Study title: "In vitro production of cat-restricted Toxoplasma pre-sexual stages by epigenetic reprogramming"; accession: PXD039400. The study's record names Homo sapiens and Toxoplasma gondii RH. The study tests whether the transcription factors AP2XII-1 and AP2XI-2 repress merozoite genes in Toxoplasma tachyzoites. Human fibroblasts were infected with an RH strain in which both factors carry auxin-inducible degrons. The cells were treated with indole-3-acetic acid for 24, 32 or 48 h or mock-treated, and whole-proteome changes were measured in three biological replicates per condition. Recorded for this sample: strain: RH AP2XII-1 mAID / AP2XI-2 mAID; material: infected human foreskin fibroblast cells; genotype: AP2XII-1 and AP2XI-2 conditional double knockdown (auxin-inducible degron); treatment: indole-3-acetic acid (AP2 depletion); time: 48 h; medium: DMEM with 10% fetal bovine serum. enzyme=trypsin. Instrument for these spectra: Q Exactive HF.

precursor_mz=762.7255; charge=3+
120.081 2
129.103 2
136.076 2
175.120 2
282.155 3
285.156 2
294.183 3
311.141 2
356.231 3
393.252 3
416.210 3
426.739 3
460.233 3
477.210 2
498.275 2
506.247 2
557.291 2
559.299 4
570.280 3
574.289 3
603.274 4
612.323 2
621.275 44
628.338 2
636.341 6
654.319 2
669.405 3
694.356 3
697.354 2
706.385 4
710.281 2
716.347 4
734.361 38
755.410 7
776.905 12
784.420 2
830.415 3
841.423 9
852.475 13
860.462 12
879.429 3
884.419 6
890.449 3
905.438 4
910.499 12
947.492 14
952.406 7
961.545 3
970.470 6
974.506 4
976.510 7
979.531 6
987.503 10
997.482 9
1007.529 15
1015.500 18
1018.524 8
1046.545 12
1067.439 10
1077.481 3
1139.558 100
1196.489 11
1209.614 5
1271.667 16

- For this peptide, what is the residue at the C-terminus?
  The residue is lysine (K).

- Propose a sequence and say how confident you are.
  RHPDDIPPSPQVYDYIVFK - secure, 99%

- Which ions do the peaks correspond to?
  F immonium (120.081); y1-18 (129.103); Y immonium (136.076); y2 (294.183); b5(2+) (311.141); y3 (393.252); b7(2+) (416.210); b4 (506.247); b5-18 (603.274); b5 (621.275); y10(2+) (636.341); y5 (669.405); b6-18 (716.347); b6 (734.361); y13(2+) (776.905); y6 (784.420); y7 (947.492); a9 (987.503); b9-18 (997.482); b9 (1015.500); y8 (1046.545); y10 (1271.667)

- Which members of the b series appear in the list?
  b4, b5, b6, b7 and b9.

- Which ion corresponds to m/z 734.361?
  m/z 734.361 is due to b6, that is, the first 6 residues (RHPDDI), charge 1+.

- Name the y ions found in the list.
  y2, y3, y5, y6, y7, y8, y10 and y13.